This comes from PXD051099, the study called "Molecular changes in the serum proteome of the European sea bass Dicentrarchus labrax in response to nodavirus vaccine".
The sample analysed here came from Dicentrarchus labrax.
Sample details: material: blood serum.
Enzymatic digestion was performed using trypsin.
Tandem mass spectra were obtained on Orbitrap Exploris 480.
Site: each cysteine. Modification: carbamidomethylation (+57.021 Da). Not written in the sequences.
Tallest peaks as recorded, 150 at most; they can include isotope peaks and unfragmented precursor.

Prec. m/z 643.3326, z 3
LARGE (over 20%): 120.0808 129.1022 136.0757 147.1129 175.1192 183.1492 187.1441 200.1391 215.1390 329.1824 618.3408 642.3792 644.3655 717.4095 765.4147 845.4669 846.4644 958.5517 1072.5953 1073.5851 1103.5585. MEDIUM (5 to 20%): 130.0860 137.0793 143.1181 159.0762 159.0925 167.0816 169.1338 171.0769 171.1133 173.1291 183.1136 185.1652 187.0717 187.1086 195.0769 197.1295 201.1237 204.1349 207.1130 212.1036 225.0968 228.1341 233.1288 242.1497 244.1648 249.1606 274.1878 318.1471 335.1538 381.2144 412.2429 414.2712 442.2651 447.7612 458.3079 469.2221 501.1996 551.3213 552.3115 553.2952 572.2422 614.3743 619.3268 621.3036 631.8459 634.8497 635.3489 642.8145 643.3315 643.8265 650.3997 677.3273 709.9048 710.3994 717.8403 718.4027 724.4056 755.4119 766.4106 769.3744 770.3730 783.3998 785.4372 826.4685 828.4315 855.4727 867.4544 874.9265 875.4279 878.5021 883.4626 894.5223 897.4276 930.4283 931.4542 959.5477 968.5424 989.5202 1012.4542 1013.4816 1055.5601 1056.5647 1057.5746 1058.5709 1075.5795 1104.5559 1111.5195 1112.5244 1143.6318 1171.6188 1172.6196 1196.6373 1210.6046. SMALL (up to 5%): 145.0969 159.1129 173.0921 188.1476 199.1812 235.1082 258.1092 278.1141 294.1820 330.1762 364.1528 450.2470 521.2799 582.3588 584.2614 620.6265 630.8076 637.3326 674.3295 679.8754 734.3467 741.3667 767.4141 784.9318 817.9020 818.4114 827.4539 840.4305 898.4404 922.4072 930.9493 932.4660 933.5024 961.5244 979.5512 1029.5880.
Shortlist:
1) QMLKEMTSTIDVGLSFK: 0.90
PTMs: none | Elemental formula: C84H142N20O27S2 | Calculated mass: 1926.9795 Da | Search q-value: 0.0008 | Taxon: Dicentrarchus labrax | Neutral mass: 1926.976 Da
Interpreted peaks: y1 147.1129; y2 294.1820; y3 381.2144; y5 551.3213; y7 765.4147; y8 878.5021; y9 979.5512; b15++ 817.9020; y1-H2O 129.1022; y1-NH3 130.0860; b11-H2O++ 630.8076; p-H2O+++ 637.3326; p+++ 643.3315; F immonium 120.0808
Likely interfering peptide: TLNLQVCALVR, charge 2, m/z 643.87; its peaks: y1 175.1192; b2 215.1390; y2 274.1878; b3 329.1824; b4 442.2651; y4 458.3079; y5 618.3408; y6 717.4095; y7 845.4669; y8 958.5517; y9 1072.5953